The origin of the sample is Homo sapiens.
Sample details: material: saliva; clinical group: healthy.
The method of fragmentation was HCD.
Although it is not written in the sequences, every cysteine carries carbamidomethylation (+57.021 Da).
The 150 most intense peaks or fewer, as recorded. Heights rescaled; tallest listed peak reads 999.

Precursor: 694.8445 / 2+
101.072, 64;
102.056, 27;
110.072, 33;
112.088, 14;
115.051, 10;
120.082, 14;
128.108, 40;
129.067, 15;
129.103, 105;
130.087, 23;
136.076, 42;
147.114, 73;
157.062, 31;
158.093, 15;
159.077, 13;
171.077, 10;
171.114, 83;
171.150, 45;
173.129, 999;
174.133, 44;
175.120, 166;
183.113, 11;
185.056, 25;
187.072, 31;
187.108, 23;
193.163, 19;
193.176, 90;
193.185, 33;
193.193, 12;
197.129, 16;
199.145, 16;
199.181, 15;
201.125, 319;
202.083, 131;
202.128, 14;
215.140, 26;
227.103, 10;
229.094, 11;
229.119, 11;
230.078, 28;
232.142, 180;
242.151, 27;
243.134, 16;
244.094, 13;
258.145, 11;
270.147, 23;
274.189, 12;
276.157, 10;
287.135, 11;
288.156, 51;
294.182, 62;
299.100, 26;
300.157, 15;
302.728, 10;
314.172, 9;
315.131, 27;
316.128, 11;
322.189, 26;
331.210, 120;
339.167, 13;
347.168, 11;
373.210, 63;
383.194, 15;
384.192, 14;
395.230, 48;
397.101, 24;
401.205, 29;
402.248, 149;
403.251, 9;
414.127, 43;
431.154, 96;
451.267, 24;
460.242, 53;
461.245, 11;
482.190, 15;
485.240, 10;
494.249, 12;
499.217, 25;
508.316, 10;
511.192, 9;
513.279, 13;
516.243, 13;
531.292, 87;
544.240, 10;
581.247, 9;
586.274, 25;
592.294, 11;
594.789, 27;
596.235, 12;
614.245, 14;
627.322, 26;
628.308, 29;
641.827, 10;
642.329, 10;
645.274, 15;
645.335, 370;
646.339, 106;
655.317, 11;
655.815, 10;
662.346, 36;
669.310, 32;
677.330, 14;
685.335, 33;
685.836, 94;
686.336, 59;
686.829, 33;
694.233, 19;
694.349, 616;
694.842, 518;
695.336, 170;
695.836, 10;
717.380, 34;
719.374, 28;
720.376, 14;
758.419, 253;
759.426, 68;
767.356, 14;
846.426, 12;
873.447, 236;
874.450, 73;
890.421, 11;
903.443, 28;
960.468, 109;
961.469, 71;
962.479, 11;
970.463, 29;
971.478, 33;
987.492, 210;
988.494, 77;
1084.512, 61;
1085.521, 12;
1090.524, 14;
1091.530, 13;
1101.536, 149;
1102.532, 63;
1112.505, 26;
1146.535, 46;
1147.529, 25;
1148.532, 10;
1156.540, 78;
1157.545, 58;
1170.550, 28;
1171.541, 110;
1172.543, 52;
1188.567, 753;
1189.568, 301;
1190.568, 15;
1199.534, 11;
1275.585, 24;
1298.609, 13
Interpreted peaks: 175.120 [y1 +R], 274.189 [y2 +V], 331.210 [y3 +G], 402.248 [y4 +A], 531.292 [y5 +E], 645.335 [y6 +N], 758.419 [y7 +I], 873.447 [y8 +D], 987.492 [y9 +N], 494.249 [y9(2+)], 1101.536 [y10 +N], 1188.567 [y11 +S], 594.789 [y11(2+)], 201.125 [b2 +TV], 288.156 [b3 +S], 516.243 [b5 +NN], 158.093 [y1-NH3], 513.279 [y5-H2O], 627.322 [y6-H2O], 628.308 [y6-NH3], 970.463 [y9-NH3], 485.240 [y9-H2O(2+)], 1084.512 [y10-NH3], 1170.550 [y11-H2O], 1171.541 [y11-NH3], 586.274 [y11-NH3(2+)], 183.113 [b2-H2O], 270.147 [b3-H2O], 384.192 [b4-H2O], 499.217 [b5-NH3], 614.245 [b6-NH3], 173.129 [a2], 685.836 [parent-H2O(2+)], 694.842 [parent(2+)], 101.072 [AG-CO internal], 129.067 [AG internal], 187.108 [VS internal], 202.083 [SN internal], 229.094 [NN internal], 229.119 [DI internal], 230.078 [ND internal], 244.094 [NE internal], 315.131 [NEA internal], 316.128 [SNN internal], 431.154 [SNND internal], 102.056 [imm. E], 112.088 [imm. R-NH3], 174.133 [a2+i], 202.128 [b2+i], 403.251 [y4+i], 646.339 [y6+i], 686.336 [parent-H2O(2+)+i], 759.426 [y7+i], 874.450 [y8+i], 988.494 [y9+i], 1085.521 [y10-NH3+i], 1102.532 [y10+i], 1172.543 [y11-NH3+i], 1189.568 [y11+i], 1190.568 [y11+2i]
Best match: TVSNNDINEAGVR 99%
Calculated mass: 1387.6692 Da
Intensity explained: 66%
From protein: Ribonuclease inhibitor (RNH1, P13489)
Position in protein: 176-188
Organism: Homo sapiens